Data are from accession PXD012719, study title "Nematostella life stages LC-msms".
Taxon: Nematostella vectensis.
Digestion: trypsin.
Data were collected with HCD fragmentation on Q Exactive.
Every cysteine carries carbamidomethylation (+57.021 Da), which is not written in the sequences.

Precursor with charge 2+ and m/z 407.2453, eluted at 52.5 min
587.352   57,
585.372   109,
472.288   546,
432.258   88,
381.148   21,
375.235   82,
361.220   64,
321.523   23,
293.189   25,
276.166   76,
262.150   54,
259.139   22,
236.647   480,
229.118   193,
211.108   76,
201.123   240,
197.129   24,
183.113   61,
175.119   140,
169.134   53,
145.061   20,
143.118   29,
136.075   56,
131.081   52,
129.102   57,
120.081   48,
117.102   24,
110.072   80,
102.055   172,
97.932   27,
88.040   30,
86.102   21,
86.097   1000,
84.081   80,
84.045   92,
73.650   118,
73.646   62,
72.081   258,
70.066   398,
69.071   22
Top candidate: EVLPVTR 0.98
Mods: none | Molecular formula: C36H64N10O11 | Theoretical neutral mass: 812.4756 Da | Precursor mass error: +0.5 ppm | Matched intensity: 78% | Bonds covered: 5 of 6 | Organism: Nematostella vectensis | Precursor neutral mass: 812.476 Da | Order not fixed by the main ion series: E1-V2
Identified fragments: 70.07 -> Imm-P, 72.08 -> Imm-V, 84.05 -> Imm-E-H2O, 86.10 -> Imm-L/I, 102.06 -> a1, 169.13 -> internal-PV-CO, 175.12 -> y1, 197.13 -> internal-PV, 201.12 -> a2, 211.11 -> b2-H2O, 229.12 -> b2, 236.65 -> y4++, 259.14 -> y2-NH3, 276.17 -> y2, 293.19 -> y5++, 375.24 -> y3, 472.29 -> y4, 585.37 -> y5